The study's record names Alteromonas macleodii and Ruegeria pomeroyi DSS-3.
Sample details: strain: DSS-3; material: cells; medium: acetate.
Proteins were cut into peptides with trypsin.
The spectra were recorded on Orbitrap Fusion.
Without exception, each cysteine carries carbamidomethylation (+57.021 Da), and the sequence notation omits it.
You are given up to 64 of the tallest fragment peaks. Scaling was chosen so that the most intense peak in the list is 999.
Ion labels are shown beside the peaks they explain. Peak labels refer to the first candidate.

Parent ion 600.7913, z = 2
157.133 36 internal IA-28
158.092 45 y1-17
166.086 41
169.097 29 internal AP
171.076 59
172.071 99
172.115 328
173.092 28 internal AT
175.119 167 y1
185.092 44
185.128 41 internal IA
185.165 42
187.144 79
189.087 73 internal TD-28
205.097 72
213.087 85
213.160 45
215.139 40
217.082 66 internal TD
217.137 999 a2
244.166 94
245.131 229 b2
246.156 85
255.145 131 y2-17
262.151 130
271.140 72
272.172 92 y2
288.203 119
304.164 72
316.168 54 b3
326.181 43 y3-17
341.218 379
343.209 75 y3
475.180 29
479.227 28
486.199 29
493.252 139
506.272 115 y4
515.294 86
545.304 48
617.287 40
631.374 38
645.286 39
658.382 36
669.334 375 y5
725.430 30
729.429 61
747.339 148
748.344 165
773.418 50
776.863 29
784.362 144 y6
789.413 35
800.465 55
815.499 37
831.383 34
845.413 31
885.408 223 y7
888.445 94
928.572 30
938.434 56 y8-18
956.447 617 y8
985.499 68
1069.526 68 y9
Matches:
1. MIATDYYAPR	secure
Modified residues: none
Precursor mass error: +3.0 ppm
Explained intensity: 53%
Cleavages seen: 9 of 9
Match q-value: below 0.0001
Protein's organism: Ruegeria pomeroyi
Precursor neutral mass: 1199.568 Da
Residues whose order the peaks leave open: none